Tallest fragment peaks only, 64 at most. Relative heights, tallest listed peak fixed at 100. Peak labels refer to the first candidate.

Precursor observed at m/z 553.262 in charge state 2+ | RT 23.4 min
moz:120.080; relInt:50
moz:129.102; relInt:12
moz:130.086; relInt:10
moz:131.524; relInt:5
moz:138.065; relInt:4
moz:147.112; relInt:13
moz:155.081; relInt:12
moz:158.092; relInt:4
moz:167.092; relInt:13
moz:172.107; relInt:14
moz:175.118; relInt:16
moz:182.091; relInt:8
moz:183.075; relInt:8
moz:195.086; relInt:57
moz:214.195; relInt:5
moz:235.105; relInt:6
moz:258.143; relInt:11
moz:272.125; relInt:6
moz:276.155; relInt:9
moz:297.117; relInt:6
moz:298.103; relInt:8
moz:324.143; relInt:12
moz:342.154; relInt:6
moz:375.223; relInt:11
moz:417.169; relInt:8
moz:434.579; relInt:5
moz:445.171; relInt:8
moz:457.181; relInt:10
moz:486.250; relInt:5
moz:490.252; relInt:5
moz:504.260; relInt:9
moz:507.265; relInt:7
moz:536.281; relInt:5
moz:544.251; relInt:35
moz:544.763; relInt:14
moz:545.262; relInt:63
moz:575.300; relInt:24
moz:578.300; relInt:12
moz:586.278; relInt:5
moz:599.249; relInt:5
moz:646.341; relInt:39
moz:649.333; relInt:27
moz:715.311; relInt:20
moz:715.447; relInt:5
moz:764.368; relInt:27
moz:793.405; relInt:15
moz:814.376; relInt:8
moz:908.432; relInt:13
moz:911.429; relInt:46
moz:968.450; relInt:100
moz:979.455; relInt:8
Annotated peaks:
| m/z | ion |
|---|---|
| 120.080 | imm F |
| 158.092 | y1-NH3 |
| 167.092 | a2 |
| 175.118 | y1 |
| 195.086 | b2 |
| 324.143 | b3-H2O |
| 342.154 | b3 |
| 457.181 | b4 |
| 507.265 | y5 |
| 544.251 | p-H2O 2+ |
| 578.300 | y6 |
| 599.249 | b6 |
| 649.333 | y7 |
| 764.368 | y8 |
| 911.429 | y9 |
| 968.450 | y10 |
ID: HGFDAAFGGAR
How sure: confident, 99%
Alternatives: -
Mods: none | Molecular formula: C49H68N16O14 | Calculated mass: 1104.5101 Da | Explained intensity: 51% | Bonds covered: 7 of 10 | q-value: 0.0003 | Observed mass: 1104.509 Da

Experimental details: enzyme=trypsin. Tandem mass spectra were obtained on Orbitrap Exploris 480 by means of HCD fragmentation.